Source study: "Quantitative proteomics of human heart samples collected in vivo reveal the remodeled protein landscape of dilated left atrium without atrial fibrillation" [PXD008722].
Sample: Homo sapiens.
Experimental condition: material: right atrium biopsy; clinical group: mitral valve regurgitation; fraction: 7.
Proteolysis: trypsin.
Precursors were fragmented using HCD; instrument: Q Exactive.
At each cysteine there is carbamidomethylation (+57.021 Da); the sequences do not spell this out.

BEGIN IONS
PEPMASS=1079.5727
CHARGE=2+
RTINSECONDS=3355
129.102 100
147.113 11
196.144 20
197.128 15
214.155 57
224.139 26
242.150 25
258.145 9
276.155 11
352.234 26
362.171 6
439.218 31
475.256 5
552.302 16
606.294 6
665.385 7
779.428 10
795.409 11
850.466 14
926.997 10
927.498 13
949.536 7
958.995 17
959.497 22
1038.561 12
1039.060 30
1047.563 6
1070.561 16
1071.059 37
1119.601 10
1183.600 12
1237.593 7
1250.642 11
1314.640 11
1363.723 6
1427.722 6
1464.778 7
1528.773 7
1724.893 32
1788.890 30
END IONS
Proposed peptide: QIKPYTLMSM[+15.9949]VANLLYEK (good, 95%)
PTMs: oxidation on M10
Precursor mass error: +4.4 ppm
Share of listed intensity explained: 88%
Source protein: Proteasome subunit beta type-3 (PSMB3, P49720)
Position in protein: 81-98
Neutral mass: 2157.131 Da
Fragment assignments: 147.113 [y1], 276.155 [y2], 439.218 [y3], 552.302 [y4], 665.385 [y5], 779.428 [y6], 850.466 [y7], 949.536 [y8], 1183.600 [y10], 1314.640 [y11], 1427.722 [y12], 1528.773 [y13], 1788.890 [y15], 958.995 [y16 2+], 242.150 [b2], 129.102 [y1-H2O], 258.145 [y2-H2O], 1119.601 [y10-CH4SO], 1250.642 [y11-CH4SO], 1363.723 [y12-CH4SO], 1464.778 [y13-CH4SO], 1724.893 [y15-CH4SO], 926.997 [y16-CH4SO 2+], 224.139 [b2-H2O], 352.234 [b3-H2O], 795.409 [b14-NH3 2+], 214.155 [a2], 1047.563 [parent-CH4SO 2+], 1070.561 [parent-H2O 2+], 1071.059 [parent-NH3 2+], 362.171 [int. PYT], 475.256 [int. PYTL], 606.294 [int. PYTLM], 927.498 [y16-CH4SO 2+ iso1], 959.497 [y16 2+ iso1]